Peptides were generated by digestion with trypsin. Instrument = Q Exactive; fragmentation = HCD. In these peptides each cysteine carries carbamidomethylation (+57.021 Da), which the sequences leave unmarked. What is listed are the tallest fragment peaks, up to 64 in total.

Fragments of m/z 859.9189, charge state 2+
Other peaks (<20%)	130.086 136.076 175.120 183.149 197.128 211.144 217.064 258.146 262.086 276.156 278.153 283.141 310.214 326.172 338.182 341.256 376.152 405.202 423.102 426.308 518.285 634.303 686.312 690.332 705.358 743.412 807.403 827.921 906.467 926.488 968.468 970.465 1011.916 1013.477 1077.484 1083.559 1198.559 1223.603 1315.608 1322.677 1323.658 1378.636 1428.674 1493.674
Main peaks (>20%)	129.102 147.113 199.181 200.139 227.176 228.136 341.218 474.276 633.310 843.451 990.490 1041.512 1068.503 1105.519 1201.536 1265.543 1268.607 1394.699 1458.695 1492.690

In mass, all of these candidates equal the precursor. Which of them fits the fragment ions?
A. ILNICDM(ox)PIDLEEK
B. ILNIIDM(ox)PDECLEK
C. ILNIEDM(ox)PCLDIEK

A
For the b and y ions, the match counts are 14 for A, 9 for B and 7 for C.

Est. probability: 99%
Annotated peaks:
  341.22 b3
  843.45 y7
  1265.54 y10
  199.18 a2
  227.18 b2
  1201.54 b10
  200.14 internal LN-CO
  228.14 internal LN
  633.31 y5
  1105.52 y9
  1041.51 y9-CH4SO
  129.10 y1-H2O
  1068.50 b9-H2O
  1492.69 y12
  147.11 y1
  990.49 y8
  211.14 internal PI
  518.29 y4
  926.49 y8-CH4SO
  258.15 y2-H2O
  183.15 internal PI-CO
  827.92 precursor-CH4SO^2+
  1428.67 y12-CH4SO
  276.16 y2
  1378.64 y11
  405.20 y3
  423.10 internal CDM(ox)
  326.17 internal PID
  130.09 y1-NH3